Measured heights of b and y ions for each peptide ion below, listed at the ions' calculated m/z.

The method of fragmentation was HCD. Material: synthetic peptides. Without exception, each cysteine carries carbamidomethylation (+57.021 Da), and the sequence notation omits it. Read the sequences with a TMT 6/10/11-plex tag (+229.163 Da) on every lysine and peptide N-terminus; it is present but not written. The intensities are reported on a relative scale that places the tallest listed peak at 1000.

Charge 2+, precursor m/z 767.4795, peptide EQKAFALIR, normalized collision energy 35
175.119 <1000> [y1]
288.203 <90> [y2]
359.213 <230> [b1]
401.287 <80> [y3]
458.287 <170> [b4^2+]
472.324 <100> [y4]
487.271 <110> [b2]
524.347 <30> [y7^2+]
531.821 <270> [b5^2+]
567.340 <730> [b6^2+]
588.377 <410> [y8^2+]
619.393 <90> [y5]
623.882 <940> [b7^2+]
680.424 <510> [b8^2+]
690.430 <260> [y6]
844.529 <140> [b3]
915.566 <130> [b4]
1047.688 <110> [y7]
1062.635 <160> [b5]
1133.672 <310> [b6]
1175.746 <230> [y8]
1246.756 <380> [b7]
1359.840 <510> [b8]

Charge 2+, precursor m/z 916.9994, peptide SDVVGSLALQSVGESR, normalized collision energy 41
175.119 <180> [y1]
262.151 <300> [y2]
317.202 <100> [b1]
391.194 <20> [y3]
432.229 <1000> [b2]
448.215 <70> [y4]
531.298 <300> [b3]
547.283 <50> [y5]
630.366 <140> [b4]
634.315 <60> [y6]
687.387 <110> [b5]
762.374 <30> [y7]
774.419 <220> [b6]
875.458 <40> [y8]
887.504 <110> [b7]
946.495 <50> [y9]
958.541 <170> [b8]
1059.579 <30> [y10]
1071.625 <40> [b9]
1146.611 <30> [y11]
1199.683 <10> [b10]
1203.633 <90> [y12]
1302.701 <60> [y13]
1401.770 <80> [y14]
1516.797 <20> [y15]

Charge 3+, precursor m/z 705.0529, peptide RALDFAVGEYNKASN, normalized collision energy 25
133.061 <110> [y1]
220.093 <130> [y2]
291.130 <90> [y3]
343.213 <1000> [b4^2+]
381.719 <30> [y5^2+]
416.748 <120> [b5^2+]
452.266 <280> [b6^2+]
463.251 <70> [y6^2+]
501.800 <750> [b7^2+]
527.772 <30> [y7^2+]
530.311 <270> [b8^2+]
556.283 <100> [y8^2+]
594.832 <690> [b9^2+]
605.817 <80> [y9^2+]
648.388 <130> [y4]
676.364 <440> [b10^2+]
685.419 <70> [b4]
733.385 <190> [b11^2+]
762.431 <240> [y5]
903.525 <110> [b6]
912.014 <130> [b12^2+]
925.494 <170> [y6]
947.533 <130> [b13^2+]
1002.593 <100> [b7]
1111.558 <150> [y8]
1188.657 <40> [b9]
1210.627 <30> [y9]
1428.732 <50> [y11]

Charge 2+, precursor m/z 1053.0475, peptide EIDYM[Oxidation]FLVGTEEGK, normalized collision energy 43
359.213 <840> [b1]
376.276 <190> [y1]
433.297 <340> [y2]
472.297 <220> [b2]
562.340 <140> [y3]
587.324 <1000> [b3]
691.382 <100> [y4]
750.387 <250> [b4]
792.430 <50> [y5]
849.452 <160> [y6]
897.423 <30> [b5]
948.520 <70> [y7]
1044.491 <10> [b6]
1061.604 <20> [y8]
1208.672 <20> [y9]

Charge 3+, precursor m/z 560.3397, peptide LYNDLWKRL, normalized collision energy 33
343.254 <50> [b1]
416.274 <120> [y4^2+]
472.816 <1000> [y5^2+]
506.318 <30> [b2]
587.351 <10> [y7^2+]
620.361 <30> [b3]
668.882 <50> [y8^2+]
696.408 <40> [b7^2+]
735.387 <420> [b4]
848.472 <40> [b5]

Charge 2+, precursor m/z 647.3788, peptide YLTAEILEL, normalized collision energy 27
132.102 <40> [y1]
261.145 <120> [y2]
374.229 <80> [y3]
393.234 <10> [b1]
506.318 <30> [b2]
607.365 <40> [b3]
678.402 <110> [b4]
807.445 <1000> [b5]
920.529 <990> [b6]
1033.613 <390> [b7]
1162.656 <50> [b8]

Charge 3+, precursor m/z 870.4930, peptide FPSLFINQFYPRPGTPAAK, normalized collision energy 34
376.276 <80> [y1]
377.239 <720> [b1]
435.766 <30> [y7^2+]
447.313 <40> [y2]
474.291 <20> [b2]
561.323 <40> [b3]
562.343 <80> [y9^2+]
615.403 <130> [y4]
643.875 <50> [y10^2+]
674.407 <100> [b4]
716.450 <10> [y5]
717.409 <40> [y11^2+]
781.438 <30> [y12^2+]
821.476 <110> [b5]
838.460 <80> [y13^2+]
895.002 <80> [y14^2+]
934.560 <60> [b6]
968.536 <110> [y15^2+]
998.038 <20> [b15^2+]
1025.078 <40> [y16^2+]
1048.603 <40> [b7]
1068.594 <50> [y17^2+]
1082.083 <10> [b17^2+]
1117.120 <860> [y18^2+]
1117.602 <1000> [b18^2+]
1123.678 <50> [y9]
1176.661 <30> [b8]
1286.742 <30> [y10]
1323.730 <30> [b9]
1486.793 <30> [b10]
1675.912 <20> [y13]

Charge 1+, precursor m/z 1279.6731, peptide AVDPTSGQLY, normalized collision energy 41
182.081 <20> [y1]
301.207 <700> [b1]
400.276 <290> [b2]
515.303 <1000> [b3]
612.355 <30> [b4]
713.403 <30> [b5]
800.435 <20> [b6]
857.457 <20> [b7]
985.515 <20> [b8]

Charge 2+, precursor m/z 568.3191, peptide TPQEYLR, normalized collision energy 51
175.119 <1000> [y1]
288.203 <120> [y2]
331.218 <760> [b1]
428.271 <10> [b2]
451.266 <180> [y3]
556.329 <300> [b3]
580.309 <40> [y4]
685.372 <220> [b4]
708.367 <40> [y5]
805.420 <110> [y6]

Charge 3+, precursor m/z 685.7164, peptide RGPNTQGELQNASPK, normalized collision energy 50
193.639 <20> [b1^2+]
237.168 <100> [y2^2+]
270.676 <20> [b3^2+]
316.202 <100> [y4^2+]
327.698 <70> [b4^2+]
376.276 <750> [y1]
378.222 <70> [b5^2+]
386.271 <220> [b1]
442.251 <230> [b6^2+]
443.293 <40> [b2]
470.762 <200> [b7^2+]
473.328 <1000> [y2]
535.283 <340> [b8^2+]
540.346 <60> [b3]
560.361 <170> [y3]
591.825 <30> [b9^2+]
631.398 <80> [y4]
654.388 <80> [b4]
655.854 <30> [b10^2+]
712.876 <10> [b11^2+]
745.441 <40> [y5]
755.436 <90> [b5]
883.495 <60> [b6]
940.516 <90> [b7]
1069.559 <190> [b8]
1182.643 <30> [b9]

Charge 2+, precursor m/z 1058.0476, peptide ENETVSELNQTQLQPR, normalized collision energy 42
175.119 <390> [y1]
272.172 <780> [y2]
359.213 <1000> [b1]
400.230 <180> [y3]
473.256 <540> [b2]
513.314 <200> [y4]
602.298 <850> [b3]
641.373 <140> [y5]
703.346 <700> [b4]
742.421 <110> [y6]
757.402 <20> [y13^2+]
802.414 <460> [b5]
870.479 <90> [y7]
889.446 <260> [b6]
984.522 <130> [y8]
1018.489 <450> [b7]
1097.606 <160> [y9]
1131.573 <130> [b8]
1226.649 <60> [y10]
1245.616 <100> [b9]
1313.681 <150> [y11]
1373.675 <30> [b10]
1412.749 <70> [y12]
1513.797 <70> [y13]
1642.839 <20> [y14]

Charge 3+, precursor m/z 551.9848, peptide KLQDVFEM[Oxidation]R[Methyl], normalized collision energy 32
189.135 <160> [y1]
294.218 <100> [b1^2+]
336.170 <240> [y2]
350.760 <110> [b2^2+]
414.789 <150> [b3^2+]
465.213 <10> [y3]
472.302 <850> [b4^2+]
521.837 <310> [b5^2+]
587.428 <20> [b1]
595.371 <280> [b6^2+]
612.281 <30> [y4]
659.892 <1000> [b7^2+]
711.349 <70> [y5]
733.410 <70> [b8^2+]
826.376 <20> [y6]
954.435 <10> [y7]
1067.519 <10> [y8]

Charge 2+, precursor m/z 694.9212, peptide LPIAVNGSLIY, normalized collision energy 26
182.081 <65> [y1]
295.165 <228> [y2]
343.254 <65> [b1]
553.391 <65> [b3]
624.428 <402> [b4]
723.497 <663> [b5]
837.540 <130> [b6]
894.561 <54> [b7]
981.593 <554> [b8]
1046.588 <43> [y10]
1094.677 <1000> [b9]